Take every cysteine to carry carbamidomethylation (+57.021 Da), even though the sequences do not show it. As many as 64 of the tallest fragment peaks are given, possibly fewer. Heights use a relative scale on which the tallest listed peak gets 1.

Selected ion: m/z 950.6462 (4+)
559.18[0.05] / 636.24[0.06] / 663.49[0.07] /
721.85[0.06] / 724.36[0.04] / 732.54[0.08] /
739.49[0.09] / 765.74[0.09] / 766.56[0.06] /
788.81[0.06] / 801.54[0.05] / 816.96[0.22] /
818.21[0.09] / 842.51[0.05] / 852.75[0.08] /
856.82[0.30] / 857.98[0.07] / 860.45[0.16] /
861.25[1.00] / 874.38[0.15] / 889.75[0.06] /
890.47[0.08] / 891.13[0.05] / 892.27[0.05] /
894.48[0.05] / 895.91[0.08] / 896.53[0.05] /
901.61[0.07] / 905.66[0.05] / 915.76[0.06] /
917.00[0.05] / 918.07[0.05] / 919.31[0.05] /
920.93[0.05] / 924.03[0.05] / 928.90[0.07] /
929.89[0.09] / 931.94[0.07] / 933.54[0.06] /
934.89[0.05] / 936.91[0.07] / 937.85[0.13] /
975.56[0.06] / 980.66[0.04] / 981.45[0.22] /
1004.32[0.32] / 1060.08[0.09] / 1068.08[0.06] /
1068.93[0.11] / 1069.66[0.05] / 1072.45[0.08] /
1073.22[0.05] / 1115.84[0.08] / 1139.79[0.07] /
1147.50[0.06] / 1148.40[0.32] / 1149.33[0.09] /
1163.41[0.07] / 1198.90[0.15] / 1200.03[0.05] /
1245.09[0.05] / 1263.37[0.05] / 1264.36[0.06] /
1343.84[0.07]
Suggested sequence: [Ammonia-loss]-CTDPKFQGPTCETCQTCLGVCAEHKECVQCR (99%)
Mods: ammonia loss on the N-terminus; Precursor mass error: +2.9 ppm; Intensity explained: 21%; Cleavages seen: 8 of 30; Protein match: Integrin beta-1 (Itgb1, P09055); Taxon: Mus musculus; Stretches of unproven order: C1-F6, G8-T10, C14-Q15, T16-L18, G19-R31
Interpreted peaks: b6 (732.54), y13^2+ (816.96), b7 (860.45), y16^2+ (1004.32), b10 (1115.84), y18^2+ (1148.40), y19^2+ (1198.90), y20^2+ (1263.37)

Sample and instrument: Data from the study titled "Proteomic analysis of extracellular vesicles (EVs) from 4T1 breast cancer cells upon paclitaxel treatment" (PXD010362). The sample was obtained from Mus musculus. The sample: strain: 4T1; material: extracellular vesicles; treatment: paclitaxel; time: 72 h; medium: EV-depleted medium with 5% FBS. Which instrument? LTQ Orbitrap Elite. Fragments were measured at unit resolution, so match them within 0.5 m/z.